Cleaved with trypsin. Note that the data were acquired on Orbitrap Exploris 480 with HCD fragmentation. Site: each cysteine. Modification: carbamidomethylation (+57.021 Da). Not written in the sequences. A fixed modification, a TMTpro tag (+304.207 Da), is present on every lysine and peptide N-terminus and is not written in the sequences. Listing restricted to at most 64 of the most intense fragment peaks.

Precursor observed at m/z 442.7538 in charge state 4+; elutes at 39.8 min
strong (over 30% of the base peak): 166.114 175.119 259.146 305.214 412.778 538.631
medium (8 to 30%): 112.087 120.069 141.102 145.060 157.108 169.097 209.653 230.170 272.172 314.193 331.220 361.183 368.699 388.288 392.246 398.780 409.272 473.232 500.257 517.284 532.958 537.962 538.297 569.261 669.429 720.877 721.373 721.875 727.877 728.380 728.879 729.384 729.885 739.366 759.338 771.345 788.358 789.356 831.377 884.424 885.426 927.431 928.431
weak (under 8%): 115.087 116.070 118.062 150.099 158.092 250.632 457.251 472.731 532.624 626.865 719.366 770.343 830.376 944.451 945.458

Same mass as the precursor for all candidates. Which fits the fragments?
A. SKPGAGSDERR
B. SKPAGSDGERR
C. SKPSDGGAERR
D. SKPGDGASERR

The answer is B.

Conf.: 0.99
Peak identities: {"R-17 immonium": 112.09, "y1-18": 157.11, "y1-17": 158.09, "y2(2+)": 166.11, "y1": 175.12, "y4-17(2+)": 250.63, "y4(2+)": 259.15, "cleaved tag": 305.21, "y2-17": 314.19, "y2": 331.22, "b1": 392.25, "b2(2+)": 412.78, "y9(2+)": 472.73, "y4-17": 500.26, "y4": 517.28, "y7-17": 759.34, "y8-17": 830.38, "y9-17": 927.43, "y9-17 M+1": 928.43, "y9": 944.45}